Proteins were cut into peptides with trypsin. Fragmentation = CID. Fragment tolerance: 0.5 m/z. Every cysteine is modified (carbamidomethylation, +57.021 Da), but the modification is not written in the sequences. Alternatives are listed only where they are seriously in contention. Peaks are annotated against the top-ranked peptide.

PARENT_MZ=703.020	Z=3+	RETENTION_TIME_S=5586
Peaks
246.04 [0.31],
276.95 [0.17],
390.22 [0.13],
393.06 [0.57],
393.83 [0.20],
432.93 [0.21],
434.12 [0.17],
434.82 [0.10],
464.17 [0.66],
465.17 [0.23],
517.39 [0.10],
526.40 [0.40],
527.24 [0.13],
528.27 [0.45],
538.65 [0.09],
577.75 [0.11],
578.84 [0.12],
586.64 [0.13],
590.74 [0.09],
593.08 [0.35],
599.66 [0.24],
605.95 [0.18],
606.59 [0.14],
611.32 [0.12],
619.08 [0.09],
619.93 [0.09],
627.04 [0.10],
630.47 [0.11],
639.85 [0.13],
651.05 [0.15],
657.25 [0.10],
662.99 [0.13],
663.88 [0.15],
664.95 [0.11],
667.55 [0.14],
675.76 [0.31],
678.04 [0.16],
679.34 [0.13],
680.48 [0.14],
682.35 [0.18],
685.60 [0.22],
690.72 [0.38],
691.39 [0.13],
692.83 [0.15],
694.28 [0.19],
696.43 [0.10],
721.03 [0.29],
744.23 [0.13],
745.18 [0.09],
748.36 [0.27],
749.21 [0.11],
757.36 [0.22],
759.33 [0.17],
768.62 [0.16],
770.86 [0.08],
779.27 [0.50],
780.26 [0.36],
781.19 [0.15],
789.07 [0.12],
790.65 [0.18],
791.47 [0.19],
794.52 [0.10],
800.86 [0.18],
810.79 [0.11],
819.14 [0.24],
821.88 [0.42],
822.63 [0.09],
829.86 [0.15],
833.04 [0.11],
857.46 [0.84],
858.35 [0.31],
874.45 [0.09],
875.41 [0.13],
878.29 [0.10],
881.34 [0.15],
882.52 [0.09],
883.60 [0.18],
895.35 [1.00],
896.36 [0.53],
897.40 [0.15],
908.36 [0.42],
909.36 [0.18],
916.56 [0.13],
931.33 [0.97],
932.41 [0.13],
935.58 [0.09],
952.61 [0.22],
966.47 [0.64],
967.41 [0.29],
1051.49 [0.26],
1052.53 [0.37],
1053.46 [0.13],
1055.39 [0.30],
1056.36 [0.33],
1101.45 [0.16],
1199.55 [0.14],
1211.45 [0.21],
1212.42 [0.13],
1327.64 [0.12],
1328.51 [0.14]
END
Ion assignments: y2 +AR = 246.04, y3 +F = 393.06, y4 +A = 464.17, y5 +E = 593.08, y6 +W = 779.27, y7 +E = 908.36, y8 +F = 1055.39, y8++ = 528.27, y9++ +V = 577.75, y10 +G = 1211.45, y15++ = 883.60, b8 = 895.35, b10 +GV = 1051.49, b10++ = 526.40, b11++ +F = 599.66, b12 +E = 1327.64, b13++ +W = 757.36, b14++ +E = 821.88, b15++ +A = 857.46, b16++ +F = 931.33, b17++ +A = 966.47, b8-NH3 = 878.29, y4 isotope = 465.17, b8 isotope = 896.36, y7 isotope = 909.36, y10 isotope = 1212.42
Hits:
  QIVWN[Deamidated]GPVGVFEWEAFAR via the M+1 peak (prob. 90%)
Mods: deamidation on N5; Elemental formula: C101H140N24O26; Bonds covered: 11 of 17